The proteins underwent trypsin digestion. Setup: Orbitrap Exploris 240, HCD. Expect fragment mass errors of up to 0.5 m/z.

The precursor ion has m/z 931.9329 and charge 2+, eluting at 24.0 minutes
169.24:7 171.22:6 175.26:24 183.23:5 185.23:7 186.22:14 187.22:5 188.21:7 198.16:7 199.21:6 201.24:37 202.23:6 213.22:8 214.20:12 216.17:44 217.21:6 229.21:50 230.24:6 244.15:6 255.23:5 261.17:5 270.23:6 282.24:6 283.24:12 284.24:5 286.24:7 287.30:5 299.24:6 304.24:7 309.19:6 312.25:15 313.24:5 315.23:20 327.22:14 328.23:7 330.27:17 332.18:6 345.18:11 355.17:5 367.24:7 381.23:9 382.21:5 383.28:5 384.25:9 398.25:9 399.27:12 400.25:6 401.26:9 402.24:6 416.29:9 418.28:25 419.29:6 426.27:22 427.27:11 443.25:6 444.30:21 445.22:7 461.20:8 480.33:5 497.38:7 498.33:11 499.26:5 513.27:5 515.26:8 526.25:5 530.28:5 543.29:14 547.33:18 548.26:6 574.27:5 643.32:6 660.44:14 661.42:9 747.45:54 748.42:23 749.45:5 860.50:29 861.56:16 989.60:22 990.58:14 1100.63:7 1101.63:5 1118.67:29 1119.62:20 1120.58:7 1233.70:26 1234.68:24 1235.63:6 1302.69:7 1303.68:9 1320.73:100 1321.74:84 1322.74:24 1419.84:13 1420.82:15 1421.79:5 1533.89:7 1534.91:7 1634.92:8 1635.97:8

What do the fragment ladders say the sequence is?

The uncharged mass of the precursor at m/z 931.9329 (2+) is 1861.851 Da.

y series (read from the C-terminus; start 19.018, water plus a proton):
y1 175.26: +156.24 = R
y2 304.24: +128.98 = E
y3 418.28: +114.04 = N
y4 547.33: +129.05 = E
y5 660.44: +113.11 = L/I
y6 747.45: +87.01 = S
y7 860.50: +113.05 = L/I
y8 989.60: +129.10 = E
y9 1118.67: +129.07 = E
y10 1233.70: +115.03 = D
y11 1320.73: +87.03 = S
y12 1419.84: +99.11 = V
y13 1533.89: +114.05 = N
y14 1634.92: +101.03 = T
What is left from the last y ion to MH+: 227.94 = possibly D + L/I, or E + V, or M + P, or N + N

Series: b; read from: N-terminus; start: a proton (1.007):
b2 229.21: +228.20 = possibly D + L/I, or E + V, or M + P, or N + N
b3 330.27: +101.06 = T
b4 444.30: +114.03 = N
b5 543.29: +98.99 = V

Sequence with mass gaps: [228.20]TNVSDEELSLENER. I and L are not distinguished.

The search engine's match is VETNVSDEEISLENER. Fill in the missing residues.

- VE: calculated 228.111, observed 228.20
Whole peptide: calculated 1861.854 Da, measured 1861.851.

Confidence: 99%
Annotation:
  175.26 y1
  304.24 y2
  418.28 y3
  547.33 y4
  660.44 y5
  747.45 y6
  860.50 y7
  989.60 y8
  1118.67 y9
  1233.70 y10
  1320.73 y11
  1419.84 y12
  1533.89 y13
  1634.92 y14
  229.21 b2
  330.27 b3
  444.30 b4
  543.29 b5
  286.24 y2-H2O
  401.26 y3-NH3
  530.28 y4-NH3
  643.32 y5-NH3
  1100.63 y9-H2O
  1302.69 y11-H2O
  1303.68 y11-NH3
  312.25 b3-H2O
  426.27 b4-H2O
  526.25 b5-NH3
  201.24 a2
  416.29 a4
  419.29 y3+i
  445.22 b4+i
  548.26 y4+i
  748.42 y6+i
  861.56 y7+i
  990.58 y8+i
  1119.62 y9+i
  1234.68 y10+i
  1321.74 y11+i
  1534.91 y13+i
  1635.97 y14+i